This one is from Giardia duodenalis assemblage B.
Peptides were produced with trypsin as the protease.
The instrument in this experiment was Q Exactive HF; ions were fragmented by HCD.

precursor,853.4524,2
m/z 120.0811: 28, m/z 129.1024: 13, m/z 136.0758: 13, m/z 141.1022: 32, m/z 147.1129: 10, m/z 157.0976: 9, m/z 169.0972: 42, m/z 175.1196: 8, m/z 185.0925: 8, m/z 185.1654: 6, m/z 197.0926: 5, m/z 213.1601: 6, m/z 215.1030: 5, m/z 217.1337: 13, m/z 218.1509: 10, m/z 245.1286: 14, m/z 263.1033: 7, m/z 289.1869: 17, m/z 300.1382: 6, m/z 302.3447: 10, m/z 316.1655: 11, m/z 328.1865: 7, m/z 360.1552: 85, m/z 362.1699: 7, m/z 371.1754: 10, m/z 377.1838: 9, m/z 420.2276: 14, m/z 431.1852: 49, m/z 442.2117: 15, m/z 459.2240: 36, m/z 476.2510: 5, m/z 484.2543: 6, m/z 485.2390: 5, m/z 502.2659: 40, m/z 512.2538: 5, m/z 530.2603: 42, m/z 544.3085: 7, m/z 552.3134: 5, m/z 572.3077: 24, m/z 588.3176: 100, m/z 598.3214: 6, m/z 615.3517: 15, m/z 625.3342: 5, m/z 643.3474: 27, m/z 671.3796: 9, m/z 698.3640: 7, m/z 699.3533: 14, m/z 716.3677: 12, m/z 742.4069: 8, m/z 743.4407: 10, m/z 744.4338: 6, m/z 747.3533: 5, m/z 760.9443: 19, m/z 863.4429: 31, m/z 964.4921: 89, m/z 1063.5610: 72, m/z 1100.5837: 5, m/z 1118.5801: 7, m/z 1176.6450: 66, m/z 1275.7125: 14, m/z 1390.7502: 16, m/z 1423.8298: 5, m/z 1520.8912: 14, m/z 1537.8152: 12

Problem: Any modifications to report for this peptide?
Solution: Negative.

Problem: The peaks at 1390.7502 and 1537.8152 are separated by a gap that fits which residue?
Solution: The peaks are 147.0650 apart, matching phenylalanine (F) with residue mass 147.0684.

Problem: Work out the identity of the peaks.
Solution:
147.11 y(1) +K
218.15 y(2) +A
289.19 y(3) +A
420.23 y(4) +M
588.32 y(6) +PA
863.44 y(8) +FQ
964.49 y(9) +T
1063.56 y(10) +V
1176.65 y(11) +L
1275.71 y(12) +V
1390.75 y(13) +D
1537.82 y(14) +F
169.10 b(2) +AP
316.17 b(3) +F
530.26 b(5) +DV
643.35 b(6) +L
742.41 b(7) +V
1118.58 b(10) +TFQ
129.10 y(1)-18
699.35 y(7)-17
512.25 b(5)-18
625.33 b(6)-18
1100.58 b(10)-18
141.10 a(2)
502.27 a(5)
615.35 a(6)
185.17 int(VL-28)
213.16 int(VL)
215.10 int(DV)
217.13 int(PF-28)
245.13 int(PF)
263.10 int(FD)
300.14 int(PAM)
328.19 int(DVL)
360.16 int(PFD)
362.17 int(FDV)
371.18 int(PAMA)
377.18 int(TFQ)
442.21 int(PAMAA)
459.22 int(PFDV)
476.25 int(VTFQ)
572.31 int(PFDVL)
671.38 int(PFDVLV)
120.08 F immonium

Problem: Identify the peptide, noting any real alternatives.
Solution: APFDVLVTFQPAMAAK (high, 99%)